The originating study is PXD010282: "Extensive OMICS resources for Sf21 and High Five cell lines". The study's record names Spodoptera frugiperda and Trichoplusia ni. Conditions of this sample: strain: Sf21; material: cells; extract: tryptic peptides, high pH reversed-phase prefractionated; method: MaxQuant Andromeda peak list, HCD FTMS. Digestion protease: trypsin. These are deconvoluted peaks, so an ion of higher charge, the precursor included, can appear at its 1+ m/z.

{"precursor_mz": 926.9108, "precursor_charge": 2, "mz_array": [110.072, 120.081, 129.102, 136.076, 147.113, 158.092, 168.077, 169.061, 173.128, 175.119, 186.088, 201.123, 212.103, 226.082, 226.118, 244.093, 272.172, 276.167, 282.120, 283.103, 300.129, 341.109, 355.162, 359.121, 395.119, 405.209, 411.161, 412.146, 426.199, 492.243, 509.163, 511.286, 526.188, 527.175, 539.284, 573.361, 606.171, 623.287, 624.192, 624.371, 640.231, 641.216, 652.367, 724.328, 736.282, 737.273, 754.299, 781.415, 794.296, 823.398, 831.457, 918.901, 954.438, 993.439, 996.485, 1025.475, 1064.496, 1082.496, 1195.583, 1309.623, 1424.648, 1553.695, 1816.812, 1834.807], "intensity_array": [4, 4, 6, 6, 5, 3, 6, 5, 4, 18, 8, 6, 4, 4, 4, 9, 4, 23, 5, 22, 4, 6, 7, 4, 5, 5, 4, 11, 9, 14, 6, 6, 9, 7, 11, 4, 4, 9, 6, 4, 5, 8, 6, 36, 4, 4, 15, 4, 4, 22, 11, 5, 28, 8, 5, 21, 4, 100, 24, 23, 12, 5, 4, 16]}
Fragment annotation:
mz,ion
175.119,y1+ +R
276.167,y2+ +T
405.209,y3+ +E
492.243,y4+ +S
623.287,y5+ +M
724.328,y6+ +T
823.398,y7+ +V
954.438,y8+ +M
1025.475,y9+ +A
1082.496,y10+ +G
1195.583,y11+ +L
1309.623,y12+ +N
1424.648,y13+ +D
1553.695,y14+ +E
186.088,b2+ +QG
300.129,b3+ +N
1064.496,y10-H2O+
168.077,b2-H2O+
169.061,b2-NH3+
282.120,b3-H2O+
283.103,b3-NH3+
411.161,b4-H2O+
412.146,b4-NH3+
526.188,b5-H2O+
527.175,b5-NH3+
640.231,b6-H2O+
641.216,b6-NH3+
754.299,b7-NH3+
158.092,a2+
173.128,internal VT-CO
201.123,internal VT
226.082,internal NE-H2O
244.093,internal NE
341.109,internal NED-H2O
359.121,internal NED
Best match: QGNEDNLGAMVTMSETR
Posterior probability: 99%
Could also be: none in contention
Theoretical neutral mass: 1851.8091 Da | Error: -1.1 ppm | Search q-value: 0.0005 | From protein: Coiled-coil domain-containing protein 12 (LOC118268362, A0A9R0D3H6) | Protein positions: 139-155 | Organism: Spodoptera frugiperda | Measured neutral mass: 1851.807 Da | Order not shown by the fragments: Q1-G2